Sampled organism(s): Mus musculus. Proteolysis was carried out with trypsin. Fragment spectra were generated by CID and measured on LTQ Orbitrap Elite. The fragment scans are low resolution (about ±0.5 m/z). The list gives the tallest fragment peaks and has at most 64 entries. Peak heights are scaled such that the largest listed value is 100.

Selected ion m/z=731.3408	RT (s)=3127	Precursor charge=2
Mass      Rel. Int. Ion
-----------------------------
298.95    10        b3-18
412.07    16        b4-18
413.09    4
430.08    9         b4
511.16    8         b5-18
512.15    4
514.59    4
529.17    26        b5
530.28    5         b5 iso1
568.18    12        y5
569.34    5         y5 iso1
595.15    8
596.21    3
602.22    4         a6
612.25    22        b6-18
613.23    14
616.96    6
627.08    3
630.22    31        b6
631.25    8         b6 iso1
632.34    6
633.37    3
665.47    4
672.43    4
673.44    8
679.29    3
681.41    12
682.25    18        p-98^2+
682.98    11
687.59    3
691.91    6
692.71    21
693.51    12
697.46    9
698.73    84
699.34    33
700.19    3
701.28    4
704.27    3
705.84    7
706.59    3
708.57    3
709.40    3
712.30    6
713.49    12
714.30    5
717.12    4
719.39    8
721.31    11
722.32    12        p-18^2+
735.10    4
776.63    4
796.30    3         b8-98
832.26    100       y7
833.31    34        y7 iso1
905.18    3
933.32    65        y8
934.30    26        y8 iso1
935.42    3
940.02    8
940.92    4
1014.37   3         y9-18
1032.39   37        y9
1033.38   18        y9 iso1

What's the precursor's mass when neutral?
(m/z − 1.00728) × 2 = 1460.667 Da.

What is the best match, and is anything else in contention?
NDSIVTPS(+79.97)PPQAR
Chance of being right: 0.99

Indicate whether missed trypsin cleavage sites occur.
No missed cleavages.